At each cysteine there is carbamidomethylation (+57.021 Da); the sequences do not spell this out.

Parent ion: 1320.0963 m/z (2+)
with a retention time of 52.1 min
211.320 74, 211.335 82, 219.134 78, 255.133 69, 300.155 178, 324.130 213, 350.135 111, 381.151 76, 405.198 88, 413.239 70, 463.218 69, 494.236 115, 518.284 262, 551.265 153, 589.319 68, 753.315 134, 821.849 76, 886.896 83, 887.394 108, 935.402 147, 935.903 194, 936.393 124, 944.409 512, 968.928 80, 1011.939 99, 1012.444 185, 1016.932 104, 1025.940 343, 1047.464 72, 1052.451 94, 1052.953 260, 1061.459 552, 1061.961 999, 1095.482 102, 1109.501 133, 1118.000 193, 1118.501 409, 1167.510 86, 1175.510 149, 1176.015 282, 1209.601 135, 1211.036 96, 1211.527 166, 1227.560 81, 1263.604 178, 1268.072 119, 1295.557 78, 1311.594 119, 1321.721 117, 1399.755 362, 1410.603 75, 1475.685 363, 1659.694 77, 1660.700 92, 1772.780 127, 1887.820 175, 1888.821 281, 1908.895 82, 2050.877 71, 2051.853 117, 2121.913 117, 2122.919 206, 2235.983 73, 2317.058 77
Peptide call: AN(deam)HGLSGDARDEANSYLDYAIN(deam)ALS
Probability: 90%
Modified residues: deamidation on N2 and deamidation on N22
Elemental formula: C111H167N31O44
Calculated monoisotopic mass: 2638.1783 Da
Precursor error: -0.1 ppm
Explained intensity: 70%
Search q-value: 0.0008
Species: Synechocystis sp.
Stretches of unproven order: A1-H3, S6-D8, A9-D11, E12-A13, N14-Y16, L24-S25
Identified fragments: 219.134 is y2, 300.155 is internal AIN(deam), 324.130 is b3, 350.135 is internal DYA, 381.151 is b4, 405.198 is y4, 413.239 is internal IN(deam)AL, 463.218 is internal LDYA, 494.236 is b5, 518.284 is y5, 589.319 is y6, 753.315 is b8, 886.896 is b17(2+), 887.394 is b17(2+)+i, 935.402 is b18-H2O(2+), 935.903 is b18-NH3(2+), 944.409 is b18(2+), 1016.932 is b19-H2O(2+), 1025.940 is b19(2+), 1052.451 is b20-H2O(2+), 1052.953 is b20-NH3(2+), 1061.459 is b20(2+), 1061.961 is b20(2+)+i, 1095.482 is b11, 1118.000 is b21(2+), 1118.501 is b21(2+)+i, 1175.510 is b22(2+), 1176.015 is b22(2+)+i, 1211.036 is b23(2+), 1295.557 is b13, 1311.594 is p-NH3(2+), 1659.694 is b16, 1660.700 is b16+i, 1772.780 is b17, 1887.820 is b18, 1888.821 is b18+i, 2050.877 is b19, 2121.913 is b20, 2122.919 is b20+i

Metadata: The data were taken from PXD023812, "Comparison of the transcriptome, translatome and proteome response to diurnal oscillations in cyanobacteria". The sample was obtained from Synechocystis sp. PCC 6803 substr. GT-I. Sample conditions: strain: PCC 6803 substrain GT-I; material: cells; medium: BG-11; setting: turbidostat photobioreactor, artificial day-night light regime, 7% CO2. Cleavage enzyme: trypsin. The instrument in this experiment was Q Exactive HF; ions were fragmented by HCD.